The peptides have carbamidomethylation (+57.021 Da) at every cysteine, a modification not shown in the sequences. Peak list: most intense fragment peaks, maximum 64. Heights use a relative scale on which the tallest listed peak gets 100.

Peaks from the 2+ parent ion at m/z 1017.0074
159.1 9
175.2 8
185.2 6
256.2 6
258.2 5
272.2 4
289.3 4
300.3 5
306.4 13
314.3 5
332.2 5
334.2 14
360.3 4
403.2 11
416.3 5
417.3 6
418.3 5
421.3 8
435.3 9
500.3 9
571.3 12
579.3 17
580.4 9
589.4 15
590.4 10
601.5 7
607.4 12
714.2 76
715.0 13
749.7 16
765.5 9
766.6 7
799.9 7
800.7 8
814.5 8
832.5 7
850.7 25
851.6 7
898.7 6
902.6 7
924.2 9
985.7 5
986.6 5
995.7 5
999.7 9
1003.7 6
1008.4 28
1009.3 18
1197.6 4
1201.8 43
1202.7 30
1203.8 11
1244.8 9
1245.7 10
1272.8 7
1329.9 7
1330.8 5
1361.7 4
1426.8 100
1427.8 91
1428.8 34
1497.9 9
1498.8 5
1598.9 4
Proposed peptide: WFTTAPGAPTTHWYQIR
Conf.: 99%
Runners-up: none
PTMs: none
Calculated mass: 2031.9955 Da
Mass error: +2.3 ppm
Intensity explained: 65%
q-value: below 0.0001
Observed mass: 2032.000 Da
Order not shown by the fragments: P6-G7, P9-T10, W13-Y14, Q15-I16
Explained peaks:
ion	m/z
y1 +R	175.2
y3 +QI	416.3
y5 +WY	765.5
y6 +H	902.6
y7 +T	1003.7
y9 +PT	1201.8
y9 2+	601.5
y10 +A	1272.8
y12 +PG	1426.8
y12 2+	714.2
y13 +A	1497.9
y13 2+	749.7
y14 +T	1598.9
y15 2+ +T	850.7
y16 2+ +F	924.2
b2 +WF	334.2
b3 +T	435.3
b5 +TA	607.4
b8 +PGA	832.5
y7-H2O	985.7
y7-NH3	986.6
b3-H2O	417.3
b5-H2O	589.4
b8-H2O	814.5
a2	306.4
y4 or a5	579.3
y9 13C	1202.7
y12 13C	1427.8
y13 13C	1498.8

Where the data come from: The specimen is from Arabidopsis thaliana. Affinity purification-mass spectrometry was used to identify proteins interacting with the Arabidopsis histone H3K4 methyltransferase SDG2 and the COMPASS-like subunit S2Lb. Immunoprecipitates from myc-SDG2 and S2Lb-GFP expressing seedlings were compared with wild-type seedling controls across biological replicates. Conditions of this sample: material: seedlings; time: 10 days old. Protease used: trypsin. What were the spectra measured on? Orbitrap Fusion. Low-resolution MS/MS; allow 0.5 m/z on fragment masses.